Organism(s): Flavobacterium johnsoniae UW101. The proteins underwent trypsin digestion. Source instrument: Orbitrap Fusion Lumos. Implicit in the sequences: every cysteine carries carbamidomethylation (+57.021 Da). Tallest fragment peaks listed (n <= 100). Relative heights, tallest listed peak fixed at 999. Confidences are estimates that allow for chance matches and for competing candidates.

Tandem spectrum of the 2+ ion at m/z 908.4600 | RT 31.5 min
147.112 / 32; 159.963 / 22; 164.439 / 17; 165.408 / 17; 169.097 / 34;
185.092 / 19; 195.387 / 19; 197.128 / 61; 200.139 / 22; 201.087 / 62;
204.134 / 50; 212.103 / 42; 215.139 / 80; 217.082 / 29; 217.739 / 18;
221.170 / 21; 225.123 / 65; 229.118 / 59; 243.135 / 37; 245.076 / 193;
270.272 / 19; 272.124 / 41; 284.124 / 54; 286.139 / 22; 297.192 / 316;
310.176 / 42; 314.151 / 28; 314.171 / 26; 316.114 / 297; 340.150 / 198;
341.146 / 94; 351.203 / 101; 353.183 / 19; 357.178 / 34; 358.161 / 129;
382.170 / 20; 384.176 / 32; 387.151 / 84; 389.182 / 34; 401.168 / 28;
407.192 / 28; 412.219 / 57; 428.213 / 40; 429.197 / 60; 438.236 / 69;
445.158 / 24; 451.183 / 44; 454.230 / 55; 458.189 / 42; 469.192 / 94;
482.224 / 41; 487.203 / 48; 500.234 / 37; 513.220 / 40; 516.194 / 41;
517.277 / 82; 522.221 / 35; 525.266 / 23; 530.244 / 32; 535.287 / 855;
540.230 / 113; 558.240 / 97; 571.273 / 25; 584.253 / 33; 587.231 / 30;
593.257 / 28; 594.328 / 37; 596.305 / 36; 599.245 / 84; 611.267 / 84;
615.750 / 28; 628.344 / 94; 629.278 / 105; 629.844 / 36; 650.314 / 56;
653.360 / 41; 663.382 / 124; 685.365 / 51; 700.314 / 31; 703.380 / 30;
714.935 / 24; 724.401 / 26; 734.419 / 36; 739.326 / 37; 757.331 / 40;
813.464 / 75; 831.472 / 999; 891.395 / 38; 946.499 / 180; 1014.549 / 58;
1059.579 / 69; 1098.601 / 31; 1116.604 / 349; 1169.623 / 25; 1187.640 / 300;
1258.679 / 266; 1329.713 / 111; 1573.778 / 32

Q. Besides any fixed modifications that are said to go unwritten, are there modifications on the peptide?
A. No modifications to list.

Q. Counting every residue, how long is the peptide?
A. Residues: 18.

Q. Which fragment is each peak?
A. y1+ = 147.112, y2+ = 204.134, y3+ = 351.203, y4+ = 438.236, y5+ = 535.287, y6+ = 663.382, y7+ = 734.419, y8+ = 831.472, y9+ = 946.499, y10+ = 1059.579, y11+ = 1116.604, y12+ = 1187.640, y12++ = 594.328, y13+ = 1258.679, y13++ = 629.844, y14+ = 1329.713, y16+ = 1573.778, b2+ = 243.135, b3+ = 358.161, b4+ = 487.203, b5+ = 558.240, b6+ = 629.278, b7+ = 700.314, b8+ = 757.331, y5-H2O+ = 517.277, y8-H2O+ = 813.464, y11-H2O+ = 1098.601, y12-H2O+ = 1169.623, b2-H2O+ = 225.123, b3-H2O+ = 340.150, b4-H2O+ = 469.192, b5-H2O+ = 540.230, b6-H2O+ = 611.267, b8-H2O+ = 739.326, a2+ = 215.139, a5+ = 530.244, internal-PA = 169.097, internal-PS = 185.092, internal-AK = 200.139, internal-EA = 201.087, internal-DE-CO = 217.082, internal-LD = 229.118, internal-DE = 245.076, internal-EAA = 272.124, internal-DPA = 284.124, internal-GLD = 286.139, internal-PAK = 297.192, internal-DEA = 316.114, internal-AGLD = 357.178, internal-DEAA = 387.151, internal-PSFG = 389.182, internal-DPAK = 412.219, internal-LDEA = 429.197, internal-PAKPSF = 628.344

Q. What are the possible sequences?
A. ELDEAAAGLDPAKPSFGK 0.99

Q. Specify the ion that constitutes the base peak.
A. The ion at m/z 831.472 is y8+, corresponding to the last 8 residues (PAKPSFGK), charge 1+.

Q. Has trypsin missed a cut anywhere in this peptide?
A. Zero.

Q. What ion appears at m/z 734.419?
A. The ion y7+ accounts for m/z 734.419: the last 7 residues (AKPSFGK), charge 1+.